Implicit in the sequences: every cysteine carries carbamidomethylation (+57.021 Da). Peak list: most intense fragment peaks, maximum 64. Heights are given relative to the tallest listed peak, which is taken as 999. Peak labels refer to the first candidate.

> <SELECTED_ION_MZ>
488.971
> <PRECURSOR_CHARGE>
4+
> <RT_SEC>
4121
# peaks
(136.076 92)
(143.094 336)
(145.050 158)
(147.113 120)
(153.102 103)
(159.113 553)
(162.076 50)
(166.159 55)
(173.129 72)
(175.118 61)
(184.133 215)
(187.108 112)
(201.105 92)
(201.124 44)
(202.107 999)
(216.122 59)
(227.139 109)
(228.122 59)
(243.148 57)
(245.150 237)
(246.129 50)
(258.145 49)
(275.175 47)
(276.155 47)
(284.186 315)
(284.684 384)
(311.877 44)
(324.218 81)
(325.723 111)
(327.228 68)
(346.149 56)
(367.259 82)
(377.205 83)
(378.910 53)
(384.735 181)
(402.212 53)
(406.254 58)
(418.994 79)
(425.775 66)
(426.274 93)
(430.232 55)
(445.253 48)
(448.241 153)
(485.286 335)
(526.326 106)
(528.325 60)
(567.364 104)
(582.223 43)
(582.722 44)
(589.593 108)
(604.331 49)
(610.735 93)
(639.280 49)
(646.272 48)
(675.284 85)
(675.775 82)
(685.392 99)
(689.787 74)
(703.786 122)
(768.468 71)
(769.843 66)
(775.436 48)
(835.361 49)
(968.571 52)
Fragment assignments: 136.076: imm Y | 147.113: y_1 | 159.113: a_2 | 187.108: b_2 | 258.145: y_2-H2O | 276.155: y_2 | 377.205: y_3 | 430.232: y_4-H2O | 448.241: y_4 | 604.331: y_6 | 769.843: y_14²⁺ | 835.361: y_15²⁺
Leading candidate: SVPMSTVFYPSDGVATEK + a calcium ion in place of two protons (+37.947 Da) (site open)
Estimated probability: 40%
Other contenders: something unlisted (60%)
Observed mass: 1951.855 Da

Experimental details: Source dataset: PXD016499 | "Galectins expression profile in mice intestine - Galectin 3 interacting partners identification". Organism of origin: Mus musculus. Conditions of this sample: strain: C57BL/6; material: jejunum enterocytes. Enzyme used for proteolysis: trypsin. Fragmentation type: HCD.